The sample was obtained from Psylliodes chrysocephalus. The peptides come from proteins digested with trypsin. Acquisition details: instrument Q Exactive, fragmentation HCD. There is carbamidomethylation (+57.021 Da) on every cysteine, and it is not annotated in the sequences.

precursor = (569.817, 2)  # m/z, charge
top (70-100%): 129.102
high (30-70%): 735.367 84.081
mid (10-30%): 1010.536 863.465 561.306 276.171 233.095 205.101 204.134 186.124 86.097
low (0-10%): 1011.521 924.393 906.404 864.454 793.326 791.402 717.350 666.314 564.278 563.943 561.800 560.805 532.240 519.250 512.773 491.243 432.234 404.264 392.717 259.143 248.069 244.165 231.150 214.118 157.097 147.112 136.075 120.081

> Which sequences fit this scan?
KFKPFGTEGK
Assignment confidence: high, 99%
Next best: none

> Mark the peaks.
84.081 is Imm-K-NH3, 120.081 is Imm-F, 129.102 is y1-H2O, 147.112 is y1, 186.124 is y2-H2O, 204.134 is y2, 259.143 is b2-NH3, 276.171 is b2, 404.264 is b3, 432.234 is y8^2, 491.243 is y5, 532.240 is internal PFGTE, 560.805 is precursor-H2O^2, 561.306 is precursor-NH3^2, 717.350 is y7-H2O, 735.367 is y7, 863.465 is y8, 1010.536 is y9

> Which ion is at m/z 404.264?
Ion b3 is the peak at m/z 404.264: the first 3 residues (KFK), charge 1+.

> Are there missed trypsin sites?
1 altogether: after K1.

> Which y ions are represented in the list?
y1, y2, y5, y7, y8 and y9.

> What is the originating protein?
Calreticulin (PSYICH_LOCUS3617, A0A9P0CJQ3), residues 79 to 88.